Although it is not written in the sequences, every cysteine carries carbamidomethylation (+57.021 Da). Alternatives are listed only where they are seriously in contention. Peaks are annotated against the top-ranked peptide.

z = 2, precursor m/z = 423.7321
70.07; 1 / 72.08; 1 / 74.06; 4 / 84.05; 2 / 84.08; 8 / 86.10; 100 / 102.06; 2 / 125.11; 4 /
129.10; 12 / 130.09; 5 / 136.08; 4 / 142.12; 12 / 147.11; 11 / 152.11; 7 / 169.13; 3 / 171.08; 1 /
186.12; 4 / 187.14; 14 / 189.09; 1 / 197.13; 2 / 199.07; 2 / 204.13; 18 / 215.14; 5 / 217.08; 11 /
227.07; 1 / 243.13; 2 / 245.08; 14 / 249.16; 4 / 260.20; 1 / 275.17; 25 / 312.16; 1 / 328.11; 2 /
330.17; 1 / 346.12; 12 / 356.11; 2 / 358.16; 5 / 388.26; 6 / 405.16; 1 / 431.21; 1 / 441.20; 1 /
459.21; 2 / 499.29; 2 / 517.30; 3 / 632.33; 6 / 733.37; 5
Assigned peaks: 147.11 -> y1 +K | 204.13 -> y2 +G | 275.17 -> y3 +A | 388.26 -> y4 +I | 517.30 -> y5 +E | 632.33 -> y6 +D | 733.37 -> y7 +T | 215.14 -> b2 +LT | 330.17 -> b3 +D | 459.21 -> b4 +E | 129.10 -> y1-H2O | 130.09 -> y1-NH3 | 186.12 -> y2-H2O | 499.29 -> y5-H2O | 197.13 -> b2-H2O | 312.16 -> b3-H2O | 441.20 -> b4-H2O | 187.14 -> a2 | 431.21 -> a4 | 189.09 -> int(TD-CO) | 199.07 -> int(TD-H2O) | 217.08 -> int(TD) | 227.07 -> int(DE-H2O) | 243.13 -> int(EI) | 245.08 -> int(DE) | 328.11 -> int(TDE-H2O) | 346.12 -> int(TDE) | 358.16 -> int(DEI) | 74.06 -> imm T | 84.05 -> imm E-H2O | 84.08 -> imm K-NH3 | 86.10 -> imm L/I | 102.06 -> imm E
Match: LTDEIAGK - 99%
Elemental formula: C36H63N9O14
Calculated monoisotopic mass: 845.4494 Da
Precursor mass error: +0.2 ppm
Share of listed intensity explained: 88%
Backbone bonds with an ion: 7 of 7
Taxon: Plasmodium falciparum
Stretches of unproven order: none

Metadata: The material is from Plasmodium falciparum 3D7. Sample conditions: genotype: episomal PfRbx1-myc expression; treatment: Myc-Trap immunoprecipitation; extract: anti-Myc immunoprecipitate eluate. Protein cleavage by trypsin. Mass spectrometer: Q Exactive HF. Fragmentation method: HCD.